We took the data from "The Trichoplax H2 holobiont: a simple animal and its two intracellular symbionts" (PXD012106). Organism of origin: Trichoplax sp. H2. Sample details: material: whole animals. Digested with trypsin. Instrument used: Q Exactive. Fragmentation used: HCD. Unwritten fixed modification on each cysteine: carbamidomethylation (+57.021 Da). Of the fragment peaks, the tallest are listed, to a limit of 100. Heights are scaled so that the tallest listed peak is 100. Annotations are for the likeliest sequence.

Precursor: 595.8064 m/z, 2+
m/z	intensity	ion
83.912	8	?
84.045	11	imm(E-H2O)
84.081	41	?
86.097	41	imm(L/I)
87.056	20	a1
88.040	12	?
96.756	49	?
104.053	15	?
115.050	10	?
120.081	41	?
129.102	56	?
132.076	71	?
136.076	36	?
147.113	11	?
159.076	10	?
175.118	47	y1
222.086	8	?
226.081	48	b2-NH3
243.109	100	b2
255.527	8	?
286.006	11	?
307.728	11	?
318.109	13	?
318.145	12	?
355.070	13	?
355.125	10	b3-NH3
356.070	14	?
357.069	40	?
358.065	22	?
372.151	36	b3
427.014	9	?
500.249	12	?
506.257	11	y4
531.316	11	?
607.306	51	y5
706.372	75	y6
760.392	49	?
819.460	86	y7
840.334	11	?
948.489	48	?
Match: NQEIVTETTR
Probability: 0.99
Next best: none found
Mods: none
Elemental formula: C48H83N15O20
Theoretical neutral mass: 1189.5939 Da
Mass error: +3.7 ppm
Neutral mass: 1189.598 Da
Stretches of unproven order: N1-Q2, E7-T9